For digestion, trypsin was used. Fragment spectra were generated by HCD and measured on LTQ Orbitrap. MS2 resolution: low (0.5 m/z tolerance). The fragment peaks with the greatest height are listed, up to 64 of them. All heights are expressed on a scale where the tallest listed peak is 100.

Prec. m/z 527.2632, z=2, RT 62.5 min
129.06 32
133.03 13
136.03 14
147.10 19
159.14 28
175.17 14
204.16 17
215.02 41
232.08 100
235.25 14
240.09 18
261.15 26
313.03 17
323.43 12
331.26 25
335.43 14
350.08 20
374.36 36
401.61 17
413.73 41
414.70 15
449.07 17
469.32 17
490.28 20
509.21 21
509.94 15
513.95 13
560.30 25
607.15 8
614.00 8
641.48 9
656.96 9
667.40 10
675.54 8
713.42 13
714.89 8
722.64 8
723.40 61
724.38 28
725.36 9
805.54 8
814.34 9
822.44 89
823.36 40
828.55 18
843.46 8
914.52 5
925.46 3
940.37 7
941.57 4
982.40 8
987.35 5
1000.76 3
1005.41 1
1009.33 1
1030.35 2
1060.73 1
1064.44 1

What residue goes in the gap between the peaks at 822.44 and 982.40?
A residue mass of 160.03, that of cysteine (C) with carbamidomethylation, matches the observed gap of 159.96.

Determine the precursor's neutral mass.
1052.512 Da [(m/z − 1.00728) × 2].

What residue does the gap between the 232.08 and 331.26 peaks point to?
Spacing 99.18 -> valine (V), residue mass 99.07.

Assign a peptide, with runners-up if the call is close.
#1 AC[+57.0215]VYWLNK | 99%

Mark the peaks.
129.06 = y1-H2O, 136.03 = immonium Y, 147.10 = y1, 159.14 = immonium W, 204.16 = a2, 232.08 = b2, 261.15 = y2, 313.03 = b3-H2O, 331.26 = b3, 374.36 = y3, 560.30 = y4, 723.40 = y5, 724.38 = y5 isotope, 822.44 = y6, 823.36 = y6 isotope, 982.40 = y7